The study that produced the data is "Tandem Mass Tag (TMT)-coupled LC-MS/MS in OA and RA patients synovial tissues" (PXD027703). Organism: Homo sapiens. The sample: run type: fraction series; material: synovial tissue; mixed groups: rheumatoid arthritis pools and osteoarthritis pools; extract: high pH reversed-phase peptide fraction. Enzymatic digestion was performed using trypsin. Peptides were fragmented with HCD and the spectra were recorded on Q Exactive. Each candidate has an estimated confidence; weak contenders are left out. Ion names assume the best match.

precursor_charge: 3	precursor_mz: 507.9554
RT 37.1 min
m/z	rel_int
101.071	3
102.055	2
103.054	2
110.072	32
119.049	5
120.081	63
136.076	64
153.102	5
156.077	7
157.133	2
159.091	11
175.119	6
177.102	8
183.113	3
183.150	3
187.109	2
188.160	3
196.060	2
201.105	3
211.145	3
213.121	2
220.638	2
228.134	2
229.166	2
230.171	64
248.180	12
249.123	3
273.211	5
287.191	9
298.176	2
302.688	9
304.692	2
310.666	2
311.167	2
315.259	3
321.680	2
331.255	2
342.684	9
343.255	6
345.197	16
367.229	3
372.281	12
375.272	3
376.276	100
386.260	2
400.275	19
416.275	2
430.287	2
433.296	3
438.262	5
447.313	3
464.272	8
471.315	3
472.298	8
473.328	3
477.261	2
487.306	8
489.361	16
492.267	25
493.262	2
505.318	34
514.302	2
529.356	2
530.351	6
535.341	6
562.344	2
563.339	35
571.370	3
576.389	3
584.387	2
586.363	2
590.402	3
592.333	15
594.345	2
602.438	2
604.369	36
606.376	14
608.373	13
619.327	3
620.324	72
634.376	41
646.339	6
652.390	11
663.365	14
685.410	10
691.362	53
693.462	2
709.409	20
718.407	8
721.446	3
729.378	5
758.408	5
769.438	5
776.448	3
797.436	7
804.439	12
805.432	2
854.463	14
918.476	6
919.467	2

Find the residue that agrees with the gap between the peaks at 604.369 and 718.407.
The observed gap, 114.038, agrees with the residue mass of asparagine (N), 114.043.

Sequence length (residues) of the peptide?
Its length is 9 residues.

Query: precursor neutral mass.
With 1.00728 as the proton mass, (m/z − 1.00728) × 3 = 1520.844 Da.

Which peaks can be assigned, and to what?
m/z 101.07: imm. Q
m/z 120.08: imm. F
m/z 230.17: whole tag
m/z 302.69: y3²⁺
m/z 345.20: b1
m/z 376.28: y1
m/z 464.27: a2
m/z 492.27: b2
m/z 592.33: a3
m/z 604.37: y3
m/z 620.32: b3
m/z 663.37: a4
m/z 691.36: b4
m/z 718.41: y4
m/z 776.45: a5
m/z 804.44: b5

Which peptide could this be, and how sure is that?
(+229.16)-DFQALNPMK(+229.16), probability 0.99

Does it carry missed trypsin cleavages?
Missed sites: 0.